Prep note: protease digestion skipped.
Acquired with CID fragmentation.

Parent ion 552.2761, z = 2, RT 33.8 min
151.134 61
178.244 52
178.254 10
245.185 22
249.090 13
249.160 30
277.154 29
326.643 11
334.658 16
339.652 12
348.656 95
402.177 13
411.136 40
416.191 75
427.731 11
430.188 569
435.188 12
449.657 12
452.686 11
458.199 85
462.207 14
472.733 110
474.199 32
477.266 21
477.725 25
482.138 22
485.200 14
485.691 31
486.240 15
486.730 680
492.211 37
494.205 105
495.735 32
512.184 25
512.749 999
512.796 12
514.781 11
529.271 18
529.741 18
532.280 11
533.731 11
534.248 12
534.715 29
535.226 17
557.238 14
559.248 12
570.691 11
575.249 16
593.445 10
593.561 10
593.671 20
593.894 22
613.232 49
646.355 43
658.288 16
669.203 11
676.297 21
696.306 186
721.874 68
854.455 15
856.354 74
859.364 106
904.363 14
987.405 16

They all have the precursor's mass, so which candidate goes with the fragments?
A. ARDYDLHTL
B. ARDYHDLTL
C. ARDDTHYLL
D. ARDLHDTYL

Candidate C.

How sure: 0.99
Peak identities:
245.185: y2
646.355: y5
458.199: b4
559.248: b5
696.306: b6
348.656: b6^2
859.364: b7
430.188: b7^2
486.730: b8^2
339.652: b6-18^2
477.725: b8-18^2
249.160: int. YL-28
277.154: int. YL
402.177: int. THY